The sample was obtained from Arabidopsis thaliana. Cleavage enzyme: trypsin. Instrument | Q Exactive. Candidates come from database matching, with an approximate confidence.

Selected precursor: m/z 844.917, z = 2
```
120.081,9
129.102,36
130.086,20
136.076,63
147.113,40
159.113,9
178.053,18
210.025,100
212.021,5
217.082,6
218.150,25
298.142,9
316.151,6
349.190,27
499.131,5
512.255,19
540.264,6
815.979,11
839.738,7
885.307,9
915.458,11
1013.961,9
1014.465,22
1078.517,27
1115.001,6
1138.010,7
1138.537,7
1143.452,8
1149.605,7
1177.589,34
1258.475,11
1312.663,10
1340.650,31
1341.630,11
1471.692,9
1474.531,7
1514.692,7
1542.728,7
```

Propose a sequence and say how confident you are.
[Acetyl]-ATTLSRDQYVYMAK
Confidence in the match: confident

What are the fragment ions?
147.113 -> y1; 218.150 -> y2; 349.190 -> y3; 512.255 -> y4; 316.151 -> b3; 915.458 -> b8; 1078.517 -> b9; 1177.589 -> b10; 1340.650 -> b11; 1471.692 -> b12; 1542.728 -> b13; 129.102 -> y1-H2O; 130.086 -> y1-NH3; 298.142 -> b3-H2O; 1312.663 -> a11; 136.076 -> Imm-Y

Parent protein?
14-3-3-like protein G-BOX factor 14 kappa (GRF8, P48348), residues 2 to 15.

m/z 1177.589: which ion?
At m/z 1177.589: b10, corresponding to the first 10 residues (ATTLSRDQYV), charge 1+.

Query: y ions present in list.
y1, y2, y3 and y4.